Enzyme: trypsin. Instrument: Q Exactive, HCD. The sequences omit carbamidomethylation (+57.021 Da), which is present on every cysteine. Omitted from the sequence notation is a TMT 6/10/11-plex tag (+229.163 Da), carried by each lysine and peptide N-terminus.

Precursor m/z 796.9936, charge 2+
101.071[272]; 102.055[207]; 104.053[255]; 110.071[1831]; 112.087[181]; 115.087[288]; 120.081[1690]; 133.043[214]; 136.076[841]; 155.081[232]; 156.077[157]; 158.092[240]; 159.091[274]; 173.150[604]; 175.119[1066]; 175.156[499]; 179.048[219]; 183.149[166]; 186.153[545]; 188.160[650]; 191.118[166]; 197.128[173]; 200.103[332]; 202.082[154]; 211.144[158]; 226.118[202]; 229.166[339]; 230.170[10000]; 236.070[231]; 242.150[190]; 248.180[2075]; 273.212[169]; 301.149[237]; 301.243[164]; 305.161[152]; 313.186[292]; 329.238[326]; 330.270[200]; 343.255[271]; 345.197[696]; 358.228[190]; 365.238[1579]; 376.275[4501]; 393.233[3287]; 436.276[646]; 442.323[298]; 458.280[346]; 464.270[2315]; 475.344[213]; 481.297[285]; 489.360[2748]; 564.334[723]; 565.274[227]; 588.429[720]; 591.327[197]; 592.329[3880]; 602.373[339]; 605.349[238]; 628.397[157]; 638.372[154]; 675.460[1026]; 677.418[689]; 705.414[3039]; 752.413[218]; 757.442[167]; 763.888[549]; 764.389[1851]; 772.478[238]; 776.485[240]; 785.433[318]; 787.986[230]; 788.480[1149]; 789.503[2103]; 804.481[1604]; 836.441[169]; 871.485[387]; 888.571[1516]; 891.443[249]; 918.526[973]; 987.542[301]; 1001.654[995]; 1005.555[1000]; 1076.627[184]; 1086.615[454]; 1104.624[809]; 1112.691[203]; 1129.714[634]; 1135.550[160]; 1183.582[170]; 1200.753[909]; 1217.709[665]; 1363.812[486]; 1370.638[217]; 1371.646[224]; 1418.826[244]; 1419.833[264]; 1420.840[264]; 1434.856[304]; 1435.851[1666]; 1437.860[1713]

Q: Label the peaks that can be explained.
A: 376.275 = y1 +K | 489.360 = y2 +L | 588.429 = y3 +V | 675.460 = y4 +S | 789.503 = y5 +N | 888.571 = y6 +V | 1001.654 = y7 +L | 1129.714 = y8 +Q | 1200.753 = y9 +A | 393.233 = b1 +Y | 464.270 = b2 +A | 592.329 = b3 +Q | 705.414 = b4 +L | 804.481 = b5 +V | 918.526 = b6 +N | 1005.555 = b7 +S | 1104.624 = b8 +V | 1217.709 = b9 +L | 772.478 = y5-NH3 | 1112.691 = y8-NH3 | 987.542 = b7-H2O | 1086.615 = b8-H2O | 365.238 = a1 | 436.276 = a2 | 564.334 = a3 | 677.418 = a4 | 776.485 = a5 | 1076.627 = a8 | 787.986 = parent-H2O++ | 788.480 = parent-NH3++ | 200.103 = int AQ | 202.082 = int NS | 242.150 = int QL | 301.149 = int VNS | 313.186 = int AQL | 101.071 = imm. Q | 136.076 = imm. Y | 230.170 = cleaved tag

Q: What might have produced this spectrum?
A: {"YAQLVNSVLK": "high, 99%"}
Another precursor seems to contribute: VLWENITPGMEHNFDK, charge 3, m/z 796.75; its peaks: 442.323 = b2 | 638.372 = y3 | 752.413 = y4 | 757.442 = b4 | 871.485 = b5